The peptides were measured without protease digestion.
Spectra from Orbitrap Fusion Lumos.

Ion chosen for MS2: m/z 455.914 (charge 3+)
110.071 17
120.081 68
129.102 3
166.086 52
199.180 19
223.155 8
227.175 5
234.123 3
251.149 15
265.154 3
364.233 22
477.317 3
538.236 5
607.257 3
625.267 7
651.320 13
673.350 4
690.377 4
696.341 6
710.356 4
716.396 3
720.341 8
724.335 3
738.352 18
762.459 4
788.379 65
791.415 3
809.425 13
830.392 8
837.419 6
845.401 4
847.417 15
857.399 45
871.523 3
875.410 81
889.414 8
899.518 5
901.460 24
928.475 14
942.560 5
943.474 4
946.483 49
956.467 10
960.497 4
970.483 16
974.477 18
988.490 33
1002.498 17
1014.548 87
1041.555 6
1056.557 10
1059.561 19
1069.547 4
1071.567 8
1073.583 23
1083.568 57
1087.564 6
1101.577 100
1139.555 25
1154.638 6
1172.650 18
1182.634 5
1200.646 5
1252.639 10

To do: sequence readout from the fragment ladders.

The precursor has m/z 455.914 and charge 3+, which gives a neutral mass of 1364.720 Da.

y ladder, starting at 19.018 for water plus a proton, read from the C-terminus:
y1 166.086: +147.068 = F
y2 265.154: +99.068 = V
y? 889.414: +624.260 = an unresolved gap
y? 1002.498: +113.084 = L/I
y? 1139.555: +137.057 = H
y? 1252.639: +113.084 = L/I
Last y ion to MH+: 113.09 = L/I

We read the b series from the N-terminus, starting from a proton (1.007):
b2 227.175: +226.168 = tentatively L/I + L/I
b3 364.233: +137.058 = H
b4 477.317: +113.084 = L/I
b6 762.459: +285.142 = a mass that would fit E + R, or V + W
b7 899.518: +137.059 = H
b8 1014.548: +115.030 = D
b9 1101.577: +87.029 = S
b10 1200.646: +99.069 = V
Final b -> MH+ less water: 147.07 = F

That gives LLHL{285.142}HDSVF; these steps do not settle the rest. L is written for L/I.

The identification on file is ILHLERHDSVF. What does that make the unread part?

285.142: ER, 285.144 by calculation
Its calculated mass is 1364.720 Da, and the precursor gives 1364.720.

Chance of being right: 0.99
Interpreted peaks: 110.071 imm. H; 120.081 imm. F; 166.086 y1; 199.180 a2; 223.155 int. LH-CO; 227.175 b2; 251.149 int. LH; 265.154 y2; 364.233 b3; 477.317 b4; 538.236 int. ERHD; 762.459 b6; 871.523 a7; 889.414 y7; 899.518 b7; 1002.498 y8; 1014.548 b8; 1073.583 a9; 1083.568 b9-H2O; 1101.577 b9; 1139.555 y9; 1172.650 a10; 1182.634 b10-H2O; 1200.646 b10; 1252.639 y10